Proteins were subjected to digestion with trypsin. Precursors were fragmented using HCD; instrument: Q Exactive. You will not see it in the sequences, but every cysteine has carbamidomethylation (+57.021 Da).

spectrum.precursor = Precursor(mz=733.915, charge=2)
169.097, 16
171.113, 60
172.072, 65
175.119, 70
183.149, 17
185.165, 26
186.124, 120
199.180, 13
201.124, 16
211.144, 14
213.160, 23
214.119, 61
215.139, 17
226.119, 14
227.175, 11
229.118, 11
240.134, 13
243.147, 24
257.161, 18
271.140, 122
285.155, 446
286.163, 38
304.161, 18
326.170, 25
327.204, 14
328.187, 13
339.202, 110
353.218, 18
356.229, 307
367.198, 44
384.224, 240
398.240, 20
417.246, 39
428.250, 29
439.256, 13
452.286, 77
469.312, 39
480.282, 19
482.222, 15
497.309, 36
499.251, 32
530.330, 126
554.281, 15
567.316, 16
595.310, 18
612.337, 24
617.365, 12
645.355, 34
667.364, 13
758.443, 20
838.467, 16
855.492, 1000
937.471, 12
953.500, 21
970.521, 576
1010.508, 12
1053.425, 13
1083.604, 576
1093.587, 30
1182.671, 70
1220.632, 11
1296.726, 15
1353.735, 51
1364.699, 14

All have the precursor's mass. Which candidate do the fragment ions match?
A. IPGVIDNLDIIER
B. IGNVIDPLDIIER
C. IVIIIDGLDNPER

Candidate B, IGNVIDPLDIIER. Matched b and y fragment ions: 8 for A, 18 for B and 4 for C.

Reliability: 99%
Peak assignments: y1 175.119 | y2 304.161 | y3 417.246 | y4 530.330 | y5 645.355 | y6 758.443 | y7 855.492 | y7(2+) 428.250 | y8 970.521 | y9 1083.604 | y10 1182.671 | y11 1296.726 | y12 1353.735 | b2 171.113 | b3 285.155 | b4 384.224 | b5 497.309 | b6 612.337 | y7-NH3 838.467 | y8-NH3 953.500 | b4-NH3 367.198 | b5-NH3 480.282 | b6-NH3 595.310 | a3 257.161 | a4 356.229 | a5 469.312 | int GN 172.072 | int PL-CO 183.149 | int VI-CO 185.165 | int NV-CO 186.124 | int II-CO 199.180 | int ID-CO 201.124 | int PL 211.144 | int VI 213.160 | int NV 214.119 | int II 227.175 | int ID 229.118 | int GNV 271.140 | int IDP 326.170 | int NVI 327.204 | int VID 328.187 | int IDPL 439.256